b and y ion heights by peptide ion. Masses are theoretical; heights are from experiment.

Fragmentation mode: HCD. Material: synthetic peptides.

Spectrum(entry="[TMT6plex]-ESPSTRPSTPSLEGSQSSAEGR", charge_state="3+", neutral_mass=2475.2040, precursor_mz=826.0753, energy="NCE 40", x=[175.119, 232.140, 359.213, 361.183, 432.220, 444.243, 446.245, 519.252, 586.809, 606.284, 630.330, 678.852, 731.377, 734.343, 735.393, 799.915, 821.375, 828.426, 871.942, 878.396, 935.971, 1007.439, 1015.991, 1059.506, 1120.523, 1207.555, 1304.608], abundance=[978, 978, 778, 89, 133, 444, 733, 200, 244, 289, 444, 333, 267, 156, 467, 378, 156, 333, 222, 1000, 156, 444, 267, 422, 267, 311, 800], ann=["y1", "y2", "b1", "y3", "y4", "b6^2", "b2", "y5", "b9^2", "y6", "b4", "b11^2", "b5", "y7", "b12^2", "b13^2", "y8", "b14^2", "b15^2", "y9", "b16^2", "y10", "y20^2", "y21^2", "y11", "y12", "y13"])

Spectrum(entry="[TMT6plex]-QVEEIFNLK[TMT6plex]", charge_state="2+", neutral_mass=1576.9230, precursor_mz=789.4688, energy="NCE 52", x=[358.229, 376.276, 457.297, 489.360, 586.340, 603.403, 715.382, 750.471, 828.466], abundance=[1000, 160, 250, 50, 320, 20, 210, 10, 30], ann=["b1", "y1", "b2", "y2", "b3", "y3", "b4", "y4", "b5"])

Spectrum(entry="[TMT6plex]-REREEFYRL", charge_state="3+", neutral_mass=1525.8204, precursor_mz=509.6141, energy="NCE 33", x=[132.102, 193.639, 258.161, 288.203, 336.211, 386.271, 400.732, 465.254, 506.764, 515.314, 538.788, 571.285, 598.335, 620.320, 727.377, 856.420], abundance=[120, 20, 60, 60, 1000, 140, 260, 560, 460, 140, 60, 160, 260, 180, 140, 140], ann=["y1", "b1^2", "b2^2", "y2", "b3^2", "b1", "b4^2", "b5^2", "y7^2", "b2", "b6^2", "y8^2", "y4", "b7^2", "y5", "y6"])

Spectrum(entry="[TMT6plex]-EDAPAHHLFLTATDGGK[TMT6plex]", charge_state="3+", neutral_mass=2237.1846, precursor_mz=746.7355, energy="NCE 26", x=[376.276, 425.716, 433.297, 474.240, 490.319, 494.246, 545.277, 550.788, 605.346, 624.322, 626.361, 680.864, 694.890, 706.393, 713.367, 731.388, 763.420, 766.907, 777.430, 817.430, 850.426, 874.944, 878.478, 882.983, 903.455, 991.562, 1138.631, 1251.715], abundance=[105, 105, 53, 132, 395, 895, 26, 1000, 211, 921, 26, 737, 211, 500, 79, 263, 53, 184, 421, 105, 290, 290, 447, 79, 79, 211, 316, 79], ann=["y1", "b6^2", "y2", "b2", "y3", "b7^2", "b3", "b8^2", "y4", "b9^2", "y10^2", "b10^2", "y11^2", "y5", "b5", "b11^2", "y12^2", "b12^2", "y6", "b13^2", "b6", "b14^2", "y7", "y15^2", "b15^2", "y8", "y9", "y10"])

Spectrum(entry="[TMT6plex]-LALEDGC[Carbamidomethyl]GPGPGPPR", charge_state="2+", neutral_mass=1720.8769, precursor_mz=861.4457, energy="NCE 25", x=[175.119, 272.172, 343.254, 369.224, 414.291, 426.246, 523.299, 527.375, 580.320, 656.418, 677.373, 734.394, 771.445, 828.466, 894.425, 951.447, 988.497, 1045.519, 1066.474, 1142.571, 1195.516, 1199.593, 1296.646, 1308.600, 1353.667, 1379.637, 1547.773], abundance=[20, 20, 440, 90, 320, 20, 90, 240, 10, 230, 130, 100, 970, 60, 30, 1000, 100, 130, 200, 10, 210, 110, 10, 170, 120, 340, 10], ann=["y1", "y2", "b1", "y3", "b2", "y4", "y5", "b3", "y6", "b4", "y7", "y8", "b5", "b6", "y9", "y10", "b7", "b8", "y11", "b9", "y12", "b10", "b11", "y13", "b12", "y14", "b14"])

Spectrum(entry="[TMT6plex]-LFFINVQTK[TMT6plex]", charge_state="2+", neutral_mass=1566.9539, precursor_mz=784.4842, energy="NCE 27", x=[343.254, 376.276, 477.323, 490.323, 605.382, 637.391, 704.450, 750.475, 818.493, 864.518, 931.577, 963.586, 1078.646, 1091.645, 1225.714], abundance=[1000, 390, 340, 600, 460, 460, 230, 500, 620, 220, 250, 200, 230, 100, 350], ann=["b1", "y1", "y2", "b2", "y3", "b3", "y4", "b4", "y5", "b5", "y6", "b6", "y7", "b7", "y8"])

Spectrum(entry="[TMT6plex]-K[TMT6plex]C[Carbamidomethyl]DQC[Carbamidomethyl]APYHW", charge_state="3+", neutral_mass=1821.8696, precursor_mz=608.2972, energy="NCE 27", x=[205.097, 342.156, 374.233, 431.746, 495.776, 505.219, 575.791, 611.310, 659.836, 741.368, 809.897, 862.486, 961.398], abundance=[50, 240, 10, 200, 30, 10, 100, 540, 140, 1000, 110, 10, 20], ann=["y1", "y2", "b2^2", "b3^2", "b4^2", "y3", "b5^2", "b6^2", "b7^2", "b8^2", "b9^2", "b3", "y7"])

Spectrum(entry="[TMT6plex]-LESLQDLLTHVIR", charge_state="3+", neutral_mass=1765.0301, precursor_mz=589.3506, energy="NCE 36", x=[175.119, 262.669, 288.203, 313.193, 343.254, 369.735, 387.271, 426.277, 472.297, 483.790, 524.330, 559.329, 625.378, 672.413, 738.462, 739.924, 800.472, 851.546, 915.498, 966.573, 1028.583, 1094.632, 1141.667, 1242.714], abundance=[240, 300, 150, 240, 90, 90, 280, 70, 270, 20, 470, 890, 1000, 630, 630, 10, 120, 190, 990, 310, 210, 70, 40, 20], ann=["y1", "y4^2", "y2", "y5^2", "b1", "y6^2", "y3", "y7^2", "b2", "y8^2", "y4", "b3", "y5", "b4", "y6", "b11^2", "b5", "y7", "b6", "y8", "b7", "y9", "b8", "b9"])